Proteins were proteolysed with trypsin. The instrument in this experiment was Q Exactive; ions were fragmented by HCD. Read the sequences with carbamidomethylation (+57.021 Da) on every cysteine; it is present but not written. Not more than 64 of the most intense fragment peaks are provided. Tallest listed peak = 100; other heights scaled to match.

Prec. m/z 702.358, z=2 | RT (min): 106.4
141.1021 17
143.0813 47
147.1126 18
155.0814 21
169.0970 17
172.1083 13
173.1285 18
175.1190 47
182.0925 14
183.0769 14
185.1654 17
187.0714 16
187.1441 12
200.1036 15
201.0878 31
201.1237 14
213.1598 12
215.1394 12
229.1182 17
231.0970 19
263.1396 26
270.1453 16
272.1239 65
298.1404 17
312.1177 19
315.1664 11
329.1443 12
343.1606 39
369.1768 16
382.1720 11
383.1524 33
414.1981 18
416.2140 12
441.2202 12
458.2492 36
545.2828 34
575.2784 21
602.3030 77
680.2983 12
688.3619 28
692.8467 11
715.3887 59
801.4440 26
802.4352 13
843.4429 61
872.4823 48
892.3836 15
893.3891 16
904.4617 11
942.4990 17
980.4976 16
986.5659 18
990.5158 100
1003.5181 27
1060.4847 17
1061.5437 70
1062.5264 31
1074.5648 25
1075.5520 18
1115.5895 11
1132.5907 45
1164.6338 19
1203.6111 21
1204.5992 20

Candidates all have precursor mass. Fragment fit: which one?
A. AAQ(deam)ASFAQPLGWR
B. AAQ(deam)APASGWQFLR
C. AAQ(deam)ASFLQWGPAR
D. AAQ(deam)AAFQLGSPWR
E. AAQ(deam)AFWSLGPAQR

Candidate D: AAQ(deam)AAFQLGSPWR. How many b and y ions match? 6 for A, 6 for B, 6 for C, 13 for D and 6 for E.

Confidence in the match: firm, 99%
Labelled peaks: b2 (143.0813), y1 (175.1190), int AQ(deam) (201.0878), b3 (272.1239), a4 (315.1664), b4 (343.1606), b5 (414.1981), y3-NH3 (441.2202), y3 (458.2492), y4 (545.2828), y5 (602.3030), y6 (715.3887), y7 (843.4429), y8 (990.5158), y9 (1061.5437), y10 (1132.5907)